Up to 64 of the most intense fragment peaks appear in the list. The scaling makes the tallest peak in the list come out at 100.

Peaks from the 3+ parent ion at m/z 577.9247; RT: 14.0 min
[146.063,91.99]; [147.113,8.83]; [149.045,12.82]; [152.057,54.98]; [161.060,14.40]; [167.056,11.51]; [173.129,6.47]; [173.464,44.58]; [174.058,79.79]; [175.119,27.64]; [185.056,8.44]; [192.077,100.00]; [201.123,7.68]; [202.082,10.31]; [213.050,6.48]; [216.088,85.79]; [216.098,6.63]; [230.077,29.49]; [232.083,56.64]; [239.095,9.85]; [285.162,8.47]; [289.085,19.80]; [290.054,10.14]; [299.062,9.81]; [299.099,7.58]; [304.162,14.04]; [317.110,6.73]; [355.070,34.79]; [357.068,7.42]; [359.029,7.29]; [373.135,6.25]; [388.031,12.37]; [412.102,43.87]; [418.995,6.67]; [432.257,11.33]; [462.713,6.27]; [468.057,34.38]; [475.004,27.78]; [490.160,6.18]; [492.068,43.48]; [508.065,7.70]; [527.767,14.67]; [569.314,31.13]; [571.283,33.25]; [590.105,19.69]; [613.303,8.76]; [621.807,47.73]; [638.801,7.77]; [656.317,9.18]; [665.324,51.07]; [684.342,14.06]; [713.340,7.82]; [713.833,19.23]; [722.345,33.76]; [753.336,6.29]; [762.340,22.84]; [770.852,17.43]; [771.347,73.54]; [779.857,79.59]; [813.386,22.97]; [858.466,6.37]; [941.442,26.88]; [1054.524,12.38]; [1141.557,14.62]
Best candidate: [+42.0106]-MDNSTSLQEDHKER
Certainty: 0.99
Modifications: acetylation on the N-terminus
Formula: C68H110N22O29S
Theoretical neutral mass: 1730.7530 Da
Backbone bonds with an ion: 13 of 13
Observed mass: 1730.752 Da
Matched peaks: {"146.063": "a(1)", "173.129": "SL-CO internal", "174.058": "b(1)", "175.119": "y(1)", "201.123": "SL internal", "202.082": "NS internal", "230.077": "DN internal", "285.162": "y(4)²⁺", "289.085": "b(2)", "299.099": "DNS-H2O internal", "304.162": "y(2)", "317.110": "DNS internal", "373.135": "QED internal", "432.257": "y(3)", "462.713": "y(7)-NH3²⁺", "490.160": "b(4)", "527.767": "y(8)²⁺", "569.314": "y(4)", "571.283": "y(9)²⁺", "621.807": "y(10)²⁺", "656.317": "y(11)-H2O²⁺", "665.324": "y(11)²⁺", "684.342": "y(5)", "713.340": "y(12)-H2O²⁺", "713.833": "y(12)-NH3²⁺", "722.345": "y(12)²⁺", "770.852": "y(13)-H2O²⁺", "771.347": "y(13)-NH3²⁺", "779.857": "y(13)²⁺", "813.386": "y(6)", "941.442": "y(7)", "1054.524": "y(8)", "1141.557": "y(9)"}

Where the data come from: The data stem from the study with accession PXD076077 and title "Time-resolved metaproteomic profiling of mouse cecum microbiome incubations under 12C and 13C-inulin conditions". Digestion: trypsin. Spectra from Orbitrap Fusion, fragmentation method HCD.